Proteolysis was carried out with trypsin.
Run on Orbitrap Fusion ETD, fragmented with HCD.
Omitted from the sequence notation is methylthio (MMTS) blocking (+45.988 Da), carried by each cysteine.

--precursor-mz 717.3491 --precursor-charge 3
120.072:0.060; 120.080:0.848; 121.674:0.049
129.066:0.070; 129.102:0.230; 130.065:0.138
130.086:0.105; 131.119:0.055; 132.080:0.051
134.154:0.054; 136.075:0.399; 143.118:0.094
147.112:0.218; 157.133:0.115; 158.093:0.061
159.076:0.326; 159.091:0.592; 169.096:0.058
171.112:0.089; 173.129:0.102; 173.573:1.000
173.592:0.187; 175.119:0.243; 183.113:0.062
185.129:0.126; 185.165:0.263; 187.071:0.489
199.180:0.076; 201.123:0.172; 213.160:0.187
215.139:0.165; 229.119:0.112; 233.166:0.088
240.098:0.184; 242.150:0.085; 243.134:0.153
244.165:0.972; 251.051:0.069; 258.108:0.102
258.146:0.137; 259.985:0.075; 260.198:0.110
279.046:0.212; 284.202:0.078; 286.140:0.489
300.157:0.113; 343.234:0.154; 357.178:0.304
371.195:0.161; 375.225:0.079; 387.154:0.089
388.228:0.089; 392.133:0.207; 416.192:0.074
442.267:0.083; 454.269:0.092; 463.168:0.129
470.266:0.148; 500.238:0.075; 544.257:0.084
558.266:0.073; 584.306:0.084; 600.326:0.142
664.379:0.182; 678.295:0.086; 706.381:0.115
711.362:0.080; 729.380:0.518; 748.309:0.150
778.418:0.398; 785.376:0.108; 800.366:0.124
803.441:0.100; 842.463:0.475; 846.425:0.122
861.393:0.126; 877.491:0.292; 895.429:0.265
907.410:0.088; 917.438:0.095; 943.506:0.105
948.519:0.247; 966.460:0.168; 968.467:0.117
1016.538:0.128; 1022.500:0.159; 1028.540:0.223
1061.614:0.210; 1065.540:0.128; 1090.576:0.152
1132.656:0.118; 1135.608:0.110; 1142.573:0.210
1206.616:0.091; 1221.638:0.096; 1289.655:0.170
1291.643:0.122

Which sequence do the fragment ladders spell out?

For the precursor at m/z 717.3491 in charge state 3+, the neutral mass is 2149.025 Da.

y series read C-terminus first; origin at water plus a proton (19.018):
y1 147.112: +128.094 = K
y2 244.165: +97.053 = P
y3 343.234: +99.069 = V
y5 600.326: +257.092 = a gap that fits E + Q (order open)
y6 729.380: +129.054 = E
y7 842.463: +113.083 = L/I
y8 1028.540: +186.077 = W
y9 1142.573: +114.033 = N
y10 1289.655: +147.082 = F
What is left from the last y ion to MH+: 860.38 = a gap (residues unknown)

In the b series, reading runs from the N-terminus and begins at a proton (1.007):
b 187.071: +186.064 = a gap that fits W, or A + D, or E + G (order open)
b 286.140: +99.069 = V
b 357.178: +71.038 = A
b 470.266: +113.088 = L/I
b 748.309: +278.043 = a gap that fits C(+45.99) + E (order open)
b 861.393: +113.084 = L/I

The steps fix [gap 186.064]VAL[gap 278.043]LFNWLE[gap 257.092]VPK, where a mass stands for residues that they leave open. I and L are not distinguished.

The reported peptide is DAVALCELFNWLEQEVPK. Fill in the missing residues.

186.064: DA, 186.064 by calculation
278.043: C[+45.9877]E, 278.039 by calculation
257.092: QE, 257.101 by calculation
Its calculated mass is 2149.022 Da, and the precursor gives 2149.025.

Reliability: very high
Peak labels:
120.080 Imm-F
129.102 y_1-18
130.086 y_1-17
147.112 y_1
159.076 a_2
159.091 Imm-W
187.071 b_2
242.150 int AVA
244.165 y_2
258.146 a_3
286.140 b_3
343.234 y_3
357.178 b_4
371.195 int LEQ
387.154 int EQE
392.133 int LCE
442.267 a_5
454.269 y_4-18
463.168 int ALCE
470.266 b_5
500.238 int LEQE
600.326 y_5
711.362 y_6-18
729.380 y_6
748.309 b_7
842.463 y_7
861.393 b_8
1028.540 y_8
1142.573 y_9
1289.655 y_10
Looks chimeric with: EANFEENWAIAVNYLAAAR (3+, m/z 718.02): y_1 175.119, y_4 388.228, y_6 664.379, y_7 778.418, y_8 877.491, y_9 948.519, y_10 1061.614